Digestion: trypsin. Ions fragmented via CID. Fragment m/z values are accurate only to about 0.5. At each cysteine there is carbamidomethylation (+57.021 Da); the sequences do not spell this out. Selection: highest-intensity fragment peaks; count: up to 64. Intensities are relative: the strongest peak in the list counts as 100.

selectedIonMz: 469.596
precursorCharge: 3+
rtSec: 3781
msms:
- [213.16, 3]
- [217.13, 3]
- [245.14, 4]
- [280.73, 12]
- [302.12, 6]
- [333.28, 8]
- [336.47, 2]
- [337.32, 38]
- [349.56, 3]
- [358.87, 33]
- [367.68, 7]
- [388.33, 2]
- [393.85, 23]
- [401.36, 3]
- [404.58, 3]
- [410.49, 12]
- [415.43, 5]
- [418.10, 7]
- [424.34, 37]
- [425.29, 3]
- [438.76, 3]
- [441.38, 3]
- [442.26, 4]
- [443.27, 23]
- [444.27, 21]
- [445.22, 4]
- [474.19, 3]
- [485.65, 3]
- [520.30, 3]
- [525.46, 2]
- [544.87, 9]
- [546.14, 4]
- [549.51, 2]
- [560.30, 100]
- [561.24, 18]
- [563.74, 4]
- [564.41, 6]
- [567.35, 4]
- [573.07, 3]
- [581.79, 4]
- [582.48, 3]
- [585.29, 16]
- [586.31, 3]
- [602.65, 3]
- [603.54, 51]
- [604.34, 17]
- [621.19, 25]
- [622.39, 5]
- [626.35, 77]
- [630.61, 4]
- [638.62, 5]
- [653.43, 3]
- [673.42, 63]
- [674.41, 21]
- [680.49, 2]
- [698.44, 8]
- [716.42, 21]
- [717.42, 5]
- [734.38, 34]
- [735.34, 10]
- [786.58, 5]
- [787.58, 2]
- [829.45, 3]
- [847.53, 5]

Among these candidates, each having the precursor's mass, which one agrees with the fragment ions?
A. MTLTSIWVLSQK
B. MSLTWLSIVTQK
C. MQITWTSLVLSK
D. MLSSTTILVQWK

D = MLSSTTILVQWK. b and y ion matches: 1 for A, 1 for B, 2 for C and 15 for D.

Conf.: 0.99
Peak identities: {"560.30": "y(4)", "673.42": "y(5)", "337.32": "y(5)^2", "424.34": "b(8)^2", "734.38": "b(7)", "358.87": "b(7)-H2O^2", "621.19": "b(6)", "393.85": "y(6)^2", "443.27": "y(3)-H2O", "716.42": "b(7)-H2O", "674.41": "y(5) M+1", "561.24": "y(4) M+1", "280.73": "y(4)^2", "735.34": "b(7) M+1", "333.28": "y(2)", "367.68": "b(7)^2", "622.39": "b(6) M+1", "786.58": "y(6)", "717.42": "b(7)-H2O M+1", "847.53": "b(8)", "581.79": "y(10)^2", "245.14": "b(2)", "217.13": "a(2)", "829.45": "b(8)-H2O", "520.30": "b(5)", "787.58": "y(6) M+1"}